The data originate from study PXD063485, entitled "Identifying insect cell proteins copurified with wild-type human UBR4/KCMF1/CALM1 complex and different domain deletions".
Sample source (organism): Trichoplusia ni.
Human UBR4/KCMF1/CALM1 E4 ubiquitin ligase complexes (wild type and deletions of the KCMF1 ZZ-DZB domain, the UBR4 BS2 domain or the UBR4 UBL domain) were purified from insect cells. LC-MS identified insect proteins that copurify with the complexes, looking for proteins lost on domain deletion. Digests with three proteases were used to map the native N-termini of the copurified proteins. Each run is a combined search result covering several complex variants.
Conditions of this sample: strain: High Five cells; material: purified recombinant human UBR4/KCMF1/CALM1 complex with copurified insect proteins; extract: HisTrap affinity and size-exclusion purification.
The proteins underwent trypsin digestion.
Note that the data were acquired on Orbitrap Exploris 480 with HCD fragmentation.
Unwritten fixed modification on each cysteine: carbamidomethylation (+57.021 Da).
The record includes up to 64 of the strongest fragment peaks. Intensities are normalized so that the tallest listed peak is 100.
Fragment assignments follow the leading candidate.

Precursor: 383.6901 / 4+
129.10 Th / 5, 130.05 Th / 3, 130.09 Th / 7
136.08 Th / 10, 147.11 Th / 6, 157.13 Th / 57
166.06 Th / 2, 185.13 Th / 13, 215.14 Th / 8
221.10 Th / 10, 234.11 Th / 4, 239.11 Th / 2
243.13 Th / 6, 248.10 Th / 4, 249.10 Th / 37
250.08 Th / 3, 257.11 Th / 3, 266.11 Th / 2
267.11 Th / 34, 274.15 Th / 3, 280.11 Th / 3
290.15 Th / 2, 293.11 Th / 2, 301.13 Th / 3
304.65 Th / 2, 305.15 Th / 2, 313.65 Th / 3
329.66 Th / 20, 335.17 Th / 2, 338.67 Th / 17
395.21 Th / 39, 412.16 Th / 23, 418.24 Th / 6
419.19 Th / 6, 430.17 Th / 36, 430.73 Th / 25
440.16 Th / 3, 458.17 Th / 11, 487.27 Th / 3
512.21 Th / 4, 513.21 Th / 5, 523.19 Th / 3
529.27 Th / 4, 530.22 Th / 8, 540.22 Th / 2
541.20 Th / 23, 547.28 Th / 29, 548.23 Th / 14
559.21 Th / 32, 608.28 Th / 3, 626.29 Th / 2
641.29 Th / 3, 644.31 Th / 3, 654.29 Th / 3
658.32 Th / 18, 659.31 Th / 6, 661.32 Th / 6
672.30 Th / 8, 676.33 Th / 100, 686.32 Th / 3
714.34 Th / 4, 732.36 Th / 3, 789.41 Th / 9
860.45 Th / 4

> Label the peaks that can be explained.
* 129.10 = y1-H2O
* 130.09 = y1-NH3
* 136.08 = imm(Y)
* 147.11 = y1
* 157.13 = int(LA-CO)
* 185.13 = int(LA)
* 215.14 = int(EL-CO)
* 239.11 = a2
* 243.13 = int(EL)
* 249.10 = b2-H2O
* 267.11 = b2
* 274.15 = y4++
* 280.11 = b4++
* 293.11 = int(YE)
* 301.13 = int(HY)
* 329.66 = y5-H2O++
* 338.67 = y5++
* 395.21 = y6++
* 412.16 = b3-H2O
* 418.24 = y3
* 430.17 = b3
* 430.73 = y7++
* 487.27 = y8++
* 529.27 = y4-H2O
* 530.22 = int(EERD)
* 541.20 = b4-H2O
* 547.28 = y4
* 559.21 = b4
* 644.31 = a5
* 654.29 = b5-H2O
* 658.32 = y5-H2O
* 672.30 = b5
* 676.33 = y5
* 789.41 = y6
* 860.45 = y7

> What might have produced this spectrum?
1. EHYELAIEERDK (prob. 99%)

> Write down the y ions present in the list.
y1, y3, y4, y5, y6, y7 and y8.

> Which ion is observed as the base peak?
For m/z 676.33, the assignment is y5: the last 5 residues (EERDK), charge 1+.

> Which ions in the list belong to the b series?
b2, b3, b4 and b5.